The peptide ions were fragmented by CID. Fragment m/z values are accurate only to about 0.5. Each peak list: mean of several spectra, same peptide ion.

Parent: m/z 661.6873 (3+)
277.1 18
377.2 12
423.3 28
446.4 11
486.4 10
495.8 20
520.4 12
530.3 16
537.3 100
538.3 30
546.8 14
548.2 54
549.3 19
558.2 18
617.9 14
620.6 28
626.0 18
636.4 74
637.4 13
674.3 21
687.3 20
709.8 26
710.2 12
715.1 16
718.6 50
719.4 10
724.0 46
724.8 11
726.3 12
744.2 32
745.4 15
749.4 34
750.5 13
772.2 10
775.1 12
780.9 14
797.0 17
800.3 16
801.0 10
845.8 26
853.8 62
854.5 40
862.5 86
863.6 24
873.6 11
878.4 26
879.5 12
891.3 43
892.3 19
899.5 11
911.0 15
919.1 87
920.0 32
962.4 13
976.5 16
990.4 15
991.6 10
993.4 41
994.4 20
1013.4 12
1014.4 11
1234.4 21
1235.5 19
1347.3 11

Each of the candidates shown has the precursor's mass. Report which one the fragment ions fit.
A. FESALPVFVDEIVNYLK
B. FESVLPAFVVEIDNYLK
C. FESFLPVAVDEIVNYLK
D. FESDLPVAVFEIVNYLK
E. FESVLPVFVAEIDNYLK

Answer: A
Matched fragment ions of the b and y series: 18 for A, 10 for B, 13 for C, 9 for D and 6 for E.

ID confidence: near certain
Fragment matches: {"277.1": "b2", "423.3": "y3", "446.4": "b8^2+", "495.8": "b9^2+", "537.3": "y4", "538.3": "y4 isotope", "546.8": "y9^2+", "548.2": "b5", "549.3": "b5 isotope", "617.9": "b11^2+", "620.6": "y10^2+", "636.4": "y5", "637.4": "y5 isotope", "674.3": "b12^2+", "718.6": "y12^2+", "724.0": "b13^2+", "726.3": "b7-H2O", "744.2": "b7", "749.4": "y6", "750.5": "y6 isotope", "775.1": "y13^2+", "780.9": "b14^2+", "853.8": "y15^2+", "862.5": "b15^2+", "878.4": "y7", "879.5": "y7 isotope", "891.3": "b8", "892.3": "b8 isotope", "919.1": "b16^2+", "990.4": "b9", "991.6": "b9 isotope", "993.4": "y8", "994.4": "y8 isotope", "1234.4": "b11", "1235.5": "b11 isotope"}